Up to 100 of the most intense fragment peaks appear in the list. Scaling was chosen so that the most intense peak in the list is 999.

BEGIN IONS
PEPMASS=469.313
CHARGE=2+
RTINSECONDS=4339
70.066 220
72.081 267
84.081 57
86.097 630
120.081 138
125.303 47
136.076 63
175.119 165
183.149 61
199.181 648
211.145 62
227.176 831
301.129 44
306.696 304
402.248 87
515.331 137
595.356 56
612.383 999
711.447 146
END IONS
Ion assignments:
- 175.12: y1 +R
- 402.25: y3 +LN
- 515.33: y4 +I
- 612.38: y5 +P
- 306.70: y5²⁺
- 711.45: y6 +V
- 227.18: b2 +LL
- 595.36: y5-NH3
- 199.18: a2
- 183.15: int PI-CO
- 211.15: int PI
- 70.07: imm. P
- 72.08: imm. V
- 86.10: imm. L/I
Candidate: LLVPILNR
ID confidence: 0.99
Competing matches: none found
PTMs: none
Calculated monoisotopic mass: 936.6120 Da
Share of listed intensity explained: 93%
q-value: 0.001
Protein match: Thioredoxin domain-containing protein (DPMN_183120, A0A9D4DIH0)
Residues: 317-324
Measured neutral mass: 936.611 Da
Order not shown by the fragments: L6-N7

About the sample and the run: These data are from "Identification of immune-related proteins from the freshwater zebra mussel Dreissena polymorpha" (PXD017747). This one is from Dreissena polymorpha. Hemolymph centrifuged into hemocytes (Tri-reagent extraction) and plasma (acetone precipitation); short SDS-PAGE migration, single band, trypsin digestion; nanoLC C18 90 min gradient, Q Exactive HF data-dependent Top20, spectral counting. Protease: trypsin. Recorded on Q Exactive HF.